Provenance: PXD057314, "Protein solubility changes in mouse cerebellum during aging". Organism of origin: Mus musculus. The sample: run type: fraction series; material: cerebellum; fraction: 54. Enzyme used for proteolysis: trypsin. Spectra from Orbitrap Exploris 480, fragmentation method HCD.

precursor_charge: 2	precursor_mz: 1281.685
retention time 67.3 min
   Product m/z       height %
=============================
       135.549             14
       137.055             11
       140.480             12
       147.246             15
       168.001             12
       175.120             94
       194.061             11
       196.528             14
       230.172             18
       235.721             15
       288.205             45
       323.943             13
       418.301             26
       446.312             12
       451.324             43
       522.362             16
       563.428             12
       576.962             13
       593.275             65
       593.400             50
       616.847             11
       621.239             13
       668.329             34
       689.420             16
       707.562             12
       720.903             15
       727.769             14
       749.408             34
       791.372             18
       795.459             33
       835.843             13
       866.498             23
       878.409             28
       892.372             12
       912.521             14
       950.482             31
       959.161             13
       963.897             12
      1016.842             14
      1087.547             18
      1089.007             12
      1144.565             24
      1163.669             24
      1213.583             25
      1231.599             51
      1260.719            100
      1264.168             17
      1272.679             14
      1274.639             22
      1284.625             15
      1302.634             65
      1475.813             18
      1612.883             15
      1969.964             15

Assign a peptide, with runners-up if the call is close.
(tmtpro)-ISEDSNHGSAPPSLASDAAK(tmtpro)
Confidence: highly likely, 90%
Could also be: none found

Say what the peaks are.
| m/z | ion |
|---|---|
| 451.324 | y1 |
| 522.362 | y2 |
| 593.400 | y3 |
| 795.459 | y5 |
| 866.498 | y6 |
| 1163.669 | y9 |
| 1260.719 | y10 |
| 1475.813 | y13 |
| 1612.883 | y14 |
| 418.301 | b1 |
| 749.408 | b4 |
| 950.482 | b6 |
| 1087.547 | b7 |
| 1144.565 | b8 |
| 1231.599 | b9 |
| 1302.634 | b10 |
| 1969.964 | b17 |
| 1213.583 | b9-H2O |
| 1284.625 | b10-H2O |
| 1274.639 | a10 |
| 1272.679 | p-H2O²⁺ |

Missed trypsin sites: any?
Zero.

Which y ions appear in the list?
y1, y2, y3, y5, y6, y9, y10, y13 and y14.

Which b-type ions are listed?
b1, b4, b6, b7, b8, b9, b10 and b17.

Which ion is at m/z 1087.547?
Peak at m/z 1087.547, assigned b7: the first 7 residues (ISEDSNH), charge 1+.